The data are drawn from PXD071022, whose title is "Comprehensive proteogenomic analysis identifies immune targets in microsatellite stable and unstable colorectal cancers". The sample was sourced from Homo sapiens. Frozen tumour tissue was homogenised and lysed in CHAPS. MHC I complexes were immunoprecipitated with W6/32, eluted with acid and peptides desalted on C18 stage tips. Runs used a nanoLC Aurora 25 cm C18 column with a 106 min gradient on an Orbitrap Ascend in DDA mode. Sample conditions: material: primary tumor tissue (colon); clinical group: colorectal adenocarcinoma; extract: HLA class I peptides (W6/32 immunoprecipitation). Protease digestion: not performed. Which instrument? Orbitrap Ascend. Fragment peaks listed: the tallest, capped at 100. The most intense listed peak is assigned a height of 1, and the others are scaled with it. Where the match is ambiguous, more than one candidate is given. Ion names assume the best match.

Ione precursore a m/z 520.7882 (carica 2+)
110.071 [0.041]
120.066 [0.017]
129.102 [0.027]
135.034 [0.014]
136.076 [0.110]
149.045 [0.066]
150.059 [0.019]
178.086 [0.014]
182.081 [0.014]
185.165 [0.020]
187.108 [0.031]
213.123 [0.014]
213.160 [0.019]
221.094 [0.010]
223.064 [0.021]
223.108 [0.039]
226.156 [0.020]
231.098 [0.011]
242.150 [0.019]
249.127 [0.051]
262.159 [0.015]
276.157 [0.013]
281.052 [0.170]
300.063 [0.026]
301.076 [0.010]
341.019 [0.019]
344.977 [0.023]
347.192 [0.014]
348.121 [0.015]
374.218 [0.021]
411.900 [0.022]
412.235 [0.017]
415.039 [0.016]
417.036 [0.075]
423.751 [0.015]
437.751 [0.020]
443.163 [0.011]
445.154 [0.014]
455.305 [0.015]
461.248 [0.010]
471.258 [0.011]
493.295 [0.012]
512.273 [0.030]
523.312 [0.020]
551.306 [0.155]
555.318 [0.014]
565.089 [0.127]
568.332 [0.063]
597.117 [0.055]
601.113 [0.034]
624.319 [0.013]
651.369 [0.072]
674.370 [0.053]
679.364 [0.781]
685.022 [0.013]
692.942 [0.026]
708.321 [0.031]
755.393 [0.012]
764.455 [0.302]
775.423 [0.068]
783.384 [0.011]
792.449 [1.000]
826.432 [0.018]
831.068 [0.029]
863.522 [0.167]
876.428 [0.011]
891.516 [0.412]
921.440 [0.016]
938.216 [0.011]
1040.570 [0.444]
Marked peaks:
- 792.449: b7+
- 679.364: b6+
- 1040.570: p+
- 891.516: b8+
- 764.455: a7+
- 863.522: a8+
- 551.306: b5+
- 651.369: a6+
- 775.423: b7-NH3+
- 249.127: y2+
- 110.071: immonium H
- 187.108: b2+
- 512.273: p-NH3++
- 523.312: a5+
- 185.165: int LV-CO
- 437.751: b8-NH3++
- 150.059: y1+
- 213.160: int LV
- 242.150: int QL
- 276.157: b5++
- 471.258: y8++
First choice: VSRAHQLVM (high)
Elemental formula: C44H77N15O12S; Error: +2.1 ppm; Share of listed intensity explained: 72%; Cleavages seen: 6 of 8; Measured neutral mass: 1039.562 Da; Order not shown by the fragments: R3-H5